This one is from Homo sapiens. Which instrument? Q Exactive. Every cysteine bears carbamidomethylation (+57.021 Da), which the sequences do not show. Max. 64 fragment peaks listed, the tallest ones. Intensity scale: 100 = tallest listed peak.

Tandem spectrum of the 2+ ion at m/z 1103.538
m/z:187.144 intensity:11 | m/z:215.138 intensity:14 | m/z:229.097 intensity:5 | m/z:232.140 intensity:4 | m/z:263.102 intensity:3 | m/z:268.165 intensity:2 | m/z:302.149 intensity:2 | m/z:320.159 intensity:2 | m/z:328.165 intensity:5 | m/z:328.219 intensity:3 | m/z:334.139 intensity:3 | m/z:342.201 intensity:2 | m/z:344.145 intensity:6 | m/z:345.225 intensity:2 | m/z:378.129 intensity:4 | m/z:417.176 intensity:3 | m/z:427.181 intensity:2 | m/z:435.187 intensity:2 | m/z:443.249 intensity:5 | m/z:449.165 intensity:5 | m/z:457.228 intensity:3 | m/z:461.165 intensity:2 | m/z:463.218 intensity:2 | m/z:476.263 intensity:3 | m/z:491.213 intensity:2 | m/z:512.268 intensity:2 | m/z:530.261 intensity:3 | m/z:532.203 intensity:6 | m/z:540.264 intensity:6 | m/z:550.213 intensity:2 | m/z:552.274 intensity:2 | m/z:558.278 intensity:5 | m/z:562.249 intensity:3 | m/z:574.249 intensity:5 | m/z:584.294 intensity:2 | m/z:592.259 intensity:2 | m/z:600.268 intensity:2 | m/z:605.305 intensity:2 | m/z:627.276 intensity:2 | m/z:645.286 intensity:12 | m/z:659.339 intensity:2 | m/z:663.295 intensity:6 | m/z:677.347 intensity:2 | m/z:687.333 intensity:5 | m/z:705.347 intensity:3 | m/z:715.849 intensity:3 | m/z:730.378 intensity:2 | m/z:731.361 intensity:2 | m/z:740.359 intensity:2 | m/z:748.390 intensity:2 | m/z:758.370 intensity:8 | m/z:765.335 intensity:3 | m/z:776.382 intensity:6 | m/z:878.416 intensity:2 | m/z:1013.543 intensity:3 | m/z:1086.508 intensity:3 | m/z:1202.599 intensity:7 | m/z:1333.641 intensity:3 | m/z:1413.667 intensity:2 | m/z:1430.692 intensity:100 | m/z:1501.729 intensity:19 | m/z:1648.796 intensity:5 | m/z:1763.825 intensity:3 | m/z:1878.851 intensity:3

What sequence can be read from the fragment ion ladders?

A precursor at m/z 1103.538 with charge 2+ means a neutral mass of 2205.061 Da.

Stepping through the y ions from the C-terminus, beginning from water plus a proton (19.018):
y2 232.140: +213.122 = a gap that could be G + R, or N + V
y3 345.225: +113.085 = L/I
y4 476.263: +131.038 = M
y5 605.305: +129.042 = E
y6 765.335: +160.030 = C(+57.02)
y7 878.416: +113.081 = L/I
y(n) 1202.599: +324.183 = a gap of unknown composition
y(n) 1333.641: +131.042 = M
y(n) 1430.692: +97.051 = P
y(n) 1501.729: +71.037 = A
y(n) 1648.796: +147.067 = F
y(n) 1763.825: +115.029 = D
y(n) 1878.851: +115.026 = D
Last y ion to whole peptide (MH+): 327.22 = a gap of unknown composition

We read the b series from the N-terminus, starting from a proton (1.007):
b2 215.138: +214.131 = a gap that could be L/I + T
b3 328.219: +113.081 = L/I
b4 443.249: +115.030 = D
b5 558.278: +115.029 = D
b6 705.347: +147.069 = F
b7 776.382: +71.035 = A

Partial sequence: <gap 214.131>LDDFAPM<gap 324.183>LCEML<gap 213.122>. L is written for L/I.

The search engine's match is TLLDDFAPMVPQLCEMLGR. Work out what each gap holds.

214.131 Da is TL, whose residues add up to 214.132.
324.183 Da is VPQ, whose residues add up to 324.180.
213.122 Da is GR, whose residues add up to 213.123.
Peptide mass: 2205.063 Da (calculated).

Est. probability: 99%
Explained peaks: 187.14 a2 | 215.14 b2 | 229.10 int. PM | 232.14 y2 | 263.10 int. DF | 302.15 int. MLG | 328.17 int. PMV | 328.22 b3 | 334.14 int. DFA | 342.20 int. LLD | 344.15 int. LDD | 345.23 y3 | 378.13 int. DDF | 443.25 b4 | 449.17 int. DDFA | 457.23 int. LLDD | 476.26 y4 | 491.21 int. LDDF | 540.26 b5-H2O | 552.27 y9++ | 558.28 b5 | 605.31 y5 | 677.35 a6 | 687.33 b6-H2O | 705.35 b6 | 715.85 y12++ | 748.39 a7 | 758.37 b7-H2O | 765.34 y6 | 776.38 b7 | 878.42 y7 | 1086.51 y9-NH3 | 1202.60 y10 | 1333.64 y11 | 1413.67 y12-NH3 | 1430.69 y12 | 1501.73 y13 | 1648.80 y14 | 1763.83 y15 | 1878.85 y16